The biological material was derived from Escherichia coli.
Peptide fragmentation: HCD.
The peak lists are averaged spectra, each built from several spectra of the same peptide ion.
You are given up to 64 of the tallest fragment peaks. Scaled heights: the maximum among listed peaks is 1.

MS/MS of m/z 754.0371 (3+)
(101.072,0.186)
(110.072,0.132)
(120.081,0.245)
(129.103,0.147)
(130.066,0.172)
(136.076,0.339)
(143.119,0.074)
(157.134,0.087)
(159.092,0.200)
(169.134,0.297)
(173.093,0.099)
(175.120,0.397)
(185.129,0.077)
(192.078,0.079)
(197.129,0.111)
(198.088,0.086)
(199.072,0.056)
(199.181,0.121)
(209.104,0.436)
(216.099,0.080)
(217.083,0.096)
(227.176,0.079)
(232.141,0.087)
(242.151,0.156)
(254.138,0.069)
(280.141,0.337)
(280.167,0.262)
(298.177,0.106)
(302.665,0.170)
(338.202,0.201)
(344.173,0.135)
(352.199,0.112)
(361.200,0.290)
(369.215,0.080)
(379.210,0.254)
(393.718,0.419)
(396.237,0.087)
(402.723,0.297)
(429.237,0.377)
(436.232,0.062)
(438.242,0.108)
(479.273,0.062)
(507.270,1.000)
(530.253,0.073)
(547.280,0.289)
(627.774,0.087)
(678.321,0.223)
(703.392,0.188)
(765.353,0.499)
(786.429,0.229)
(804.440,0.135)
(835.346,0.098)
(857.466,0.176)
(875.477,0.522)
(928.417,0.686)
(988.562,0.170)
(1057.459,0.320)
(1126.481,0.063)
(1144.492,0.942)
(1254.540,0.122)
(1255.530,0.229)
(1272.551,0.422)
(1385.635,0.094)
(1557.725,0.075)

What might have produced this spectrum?
AHAVQPVTALQSEYSMWWR
Estimated probability: 0.99

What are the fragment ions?
175.120: y1+ +R; 361.200: y2+ +W; 547.280: y3+ +W; 678.321: y4+ +M; 765.353: y5+ +S; 928.417: y6+ +Y; 1057.459: y7+ +E; 1144.492: y8+ +S; 1272.551: y9+ +Q; 1385.635: y10+ +L; 1557.725: y12+ +TA; 209.104: b2+ +AH; 280.141: b3+ +A; 379.210: b4+ +V; 507.270: b5+ +Q; 254.138: b5++; 302.665: b6++ +P; 703.392: b7+ +V; 352.199: b7++; 804.440: b8+ +T; 402.723: b8++; 875.477: b9+ +A; 438.242: b9++; 988.562: b10+ +L; 344.173: y2-NH3+; 530.253: y3-NH3+; 1126.481: y8-H2O+; 1254.540: y9-H2O+; 1255.530: y9-NH3+; 627.774: y9-H2O++; 786.429: b8-H2O+; 393.718: b8-H2O++; 857.466: b9-H2O+; 429.237: b9-H2O++; 479.273: a5+; 157.134: internal AL-CO; 169.134: internal PV-CO; 173.093: internal TA; 185.129: internal AL; 197.129: internal PV; 198.088: internal QS-H2O; 199.072: internal SE-H2O; 216.099: internal QS; 217.083: internal SE; 242.151: internal LQ; 280.167: internal PVT-H2O; 298.177: internal PVT; 369.215: internal PVTA; 436.232: internal HAVQ; 101.072: Q immonium; 110.072: H immonium; 136.076: Y immonium; 159.092: W immonium

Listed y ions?
y1, y2, y3, y4, y5, y6, y7, y8, y9, y10 and y12.

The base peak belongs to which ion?
m/z 507.270, ion b5+, the first 5 residues (AHAVQ), charge 1+.

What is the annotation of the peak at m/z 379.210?
That's b4+ at m/z 379.210, in other words the first 4 residues (AHAV), charge 1+.

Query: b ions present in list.
b2, b3, b4, b5, b6, b7, b8, b9 and b10.